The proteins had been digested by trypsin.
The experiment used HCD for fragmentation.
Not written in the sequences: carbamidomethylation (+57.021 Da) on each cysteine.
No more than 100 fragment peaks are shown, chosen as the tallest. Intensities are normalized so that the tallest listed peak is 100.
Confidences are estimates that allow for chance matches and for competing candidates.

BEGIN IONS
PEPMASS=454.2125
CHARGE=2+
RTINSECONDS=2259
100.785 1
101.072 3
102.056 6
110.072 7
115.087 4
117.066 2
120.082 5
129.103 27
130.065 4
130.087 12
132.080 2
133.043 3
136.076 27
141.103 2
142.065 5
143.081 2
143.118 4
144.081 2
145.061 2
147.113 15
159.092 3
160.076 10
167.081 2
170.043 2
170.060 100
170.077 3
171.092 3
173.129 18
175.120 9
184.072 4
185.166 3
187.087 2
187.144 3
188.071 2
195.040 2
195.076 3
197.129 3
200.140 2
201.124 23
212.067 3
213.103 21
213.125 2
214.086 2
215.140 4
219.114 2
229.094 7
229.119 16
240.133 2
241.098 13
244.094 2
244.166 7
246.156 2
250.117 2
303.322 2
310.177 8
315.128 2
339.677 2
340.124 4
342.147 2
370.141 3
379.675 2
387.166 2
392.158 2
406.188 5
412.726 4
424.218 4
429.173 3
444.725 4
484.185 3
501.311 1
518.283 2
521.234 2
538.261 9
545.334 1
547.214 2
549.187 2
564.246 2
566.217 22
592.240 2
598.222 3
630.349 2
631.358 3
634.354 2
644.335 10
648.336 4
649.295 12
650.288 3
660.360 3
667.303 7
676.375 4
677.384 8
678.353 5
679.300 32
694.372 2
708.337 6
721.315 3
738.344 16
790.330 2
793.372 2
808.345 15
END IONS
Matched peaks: 175.120 = y1 +R, 246.156 = y2 +A, 406.188 = y3 +C, 566.217 = y4 +C, 679.300 = y5 +I, 808.345 = y6 +E, 229.119 = b2 +VE, 549.187 = y4-NH3, 790.330 = y6-H2O, 201.124 = a2, 102.056 = E immonium, 133.043 = C(cam) immonium
Call: VEICCAR 99%
Calculated monoisotopic mass: 906.4052 Da
Backbone bonds with an ion: 6 of 6
Neutral mass: 906.410 Da
Residues the ladder does not order: none